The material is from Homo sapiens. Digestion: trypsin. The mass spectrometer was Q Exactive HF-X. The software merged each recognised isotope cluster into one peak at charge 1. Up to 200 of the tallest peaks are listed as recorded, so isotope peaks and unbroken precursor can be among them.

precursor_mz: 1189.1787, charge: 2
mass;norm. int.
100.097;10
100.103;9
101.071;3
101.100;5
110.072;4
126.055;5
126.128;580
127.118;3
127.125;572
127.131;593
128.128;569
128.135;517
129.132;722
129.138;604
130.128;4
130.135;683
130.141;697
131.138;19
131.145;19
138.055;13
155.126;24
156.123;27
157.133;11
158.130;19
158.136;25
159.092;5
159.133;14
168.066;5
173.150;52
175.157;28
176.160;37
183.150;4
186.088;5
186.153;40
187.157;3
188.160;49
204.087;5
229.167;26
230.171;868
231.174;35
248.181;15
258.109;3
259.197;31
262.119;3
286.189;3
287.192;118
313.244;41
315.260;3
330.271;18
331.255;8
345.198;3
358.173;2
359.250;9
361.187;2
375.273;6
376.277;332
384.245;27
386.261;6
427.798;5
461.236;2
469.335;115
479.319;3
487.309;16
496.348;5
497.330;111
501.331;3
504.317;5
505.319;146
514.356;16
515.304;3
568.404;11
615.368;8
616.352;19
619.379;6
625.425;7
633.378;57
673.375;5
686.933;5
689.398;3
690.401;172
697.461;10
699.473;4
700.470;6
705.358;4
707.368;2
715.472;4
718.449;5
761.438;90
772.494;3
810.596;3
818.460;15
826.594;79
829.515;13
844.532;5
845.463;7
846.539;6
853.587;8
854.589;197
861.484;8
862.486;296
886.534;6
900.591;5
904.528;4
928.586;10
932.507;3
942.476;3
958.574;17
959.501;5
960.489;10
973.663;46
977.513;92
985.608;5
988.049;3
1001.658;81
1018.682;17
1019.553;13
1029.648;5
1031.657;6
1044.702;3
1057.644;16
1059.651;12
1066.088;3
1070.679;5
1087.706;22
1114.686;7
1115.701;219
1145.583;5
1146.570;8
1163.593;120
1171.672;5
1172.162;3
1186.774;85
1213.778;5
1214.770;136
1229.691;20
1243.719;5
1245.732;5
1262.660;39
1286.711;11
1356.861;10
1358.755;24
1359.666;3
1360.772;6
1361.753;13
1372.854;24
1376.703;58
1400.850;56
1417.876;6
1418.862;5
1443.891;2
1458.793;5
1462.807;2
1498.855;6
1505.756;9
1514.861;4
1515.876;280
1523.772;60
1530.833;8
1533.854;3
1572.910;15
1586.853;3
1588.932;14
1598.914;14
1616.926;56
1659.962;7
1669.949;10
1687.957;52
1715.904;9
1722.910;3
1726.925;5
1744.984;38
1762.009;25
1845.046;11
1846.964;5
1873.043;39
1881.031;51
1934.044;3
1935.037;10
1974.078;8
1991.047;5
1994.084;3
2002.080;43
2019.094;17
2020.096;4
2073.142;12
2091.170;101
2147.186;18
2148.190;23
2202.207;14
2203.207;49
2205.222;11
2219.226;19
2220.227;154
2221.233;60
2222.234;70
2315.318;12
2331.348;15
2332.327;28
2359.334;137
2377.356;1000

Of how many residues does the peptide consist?
It has 15 residues.

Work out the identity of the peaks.
2377.356 [precursor], 230.171 [tag ion], 129.132 [tag reporter], 130.141 [tag reporter], 130.135 [tag reporter], 129.138 [tag reporter], 127.131 [tag reporter], 126.128 [tag reporter], 127.125 [tag reporter], 128.128 [tag reporter], 128.135 [tag reporter], 376.277 [y1], 862.486 [y6], 1515.876 [b9], 1115.701 [b6], 854.589 [b4], 690.401 [y4], 505.319 [y2], 1214.770 [b7], 1163.593 [y8], 287.192 [b1], 469.335 [a3], 497.330 [b3], 2091.170 [y14], 977.513 [y7], 761.438 [y5], 1186.774 [a7], 1001.658 [b5], 826.594 [a4], 1523.772 [y11], 1376.703 [y10], 633.378 [y3], 1616.926 [b10], 1400.850 [b8], 1687.957 [b11], 1881.031 [y12], 973.663 [a5], 2002.080 [b14], 1262.660 [y9], 1873.043 [b13], 1744.984 [b12], 231.174 [tag ion isotope], 259.197 [a1], 384.245 [b2], 1372.854 [a8], 1087.706 [a6], 616.352 [y3-NH3], 131.145 [tag reporter], 131.138 [tag reporter], 487.309 [y2-H2O], 1598.914 [b10-H2O], 1588.932 [a10], 829.515 [int PIK[+229.1629]FN], 2073.142 [y14-H2O], 568.404 [int PIK[+229.1629]], 1845.046 [a13], 1669.949 [b11-H2O], 928.586 [int PIK[+229.1629]FNV], 960.489 [y7-NH3], 1505.756 [y11-H2O], 359.250 [y1-NH3], 615.368 [y3-H2O], 1146.570 [y8-NH3], 1974.078 [a14], 845.463 [y6-NH3], 1659.962 [a11], 619.379 [int K[+229.1629]FN], 1498.855 [b9-NH3], 673.375 [y4-NH3], 1145.583 [y8-H2O], 718.449 [int K[+229.1629]FNV], 186.088 [int GQ], 959.501 [y7-H2O], 159.092 [imm. W], 715.472 [int PIK[+229.1629]F], 130.128 [tag reporter], 1359.666 [y10-NH3], 101.071 [imm. Q], 262.119 [int FN], 932.507 [y12-NH3^2], 479.319 [b3-H2O], 258.109 [int QE], 358.173 [int TAGQ], 361.187 [int FNV]

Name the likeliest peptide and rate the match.
  [+229.1629]-GPIK[+229.1629]FNVWDTAGQEK[+229.1629] (secure, 99%)

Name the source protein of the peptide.
GTP-binding nuclear protein Ran (RAN, P62826), residues 57 to 71.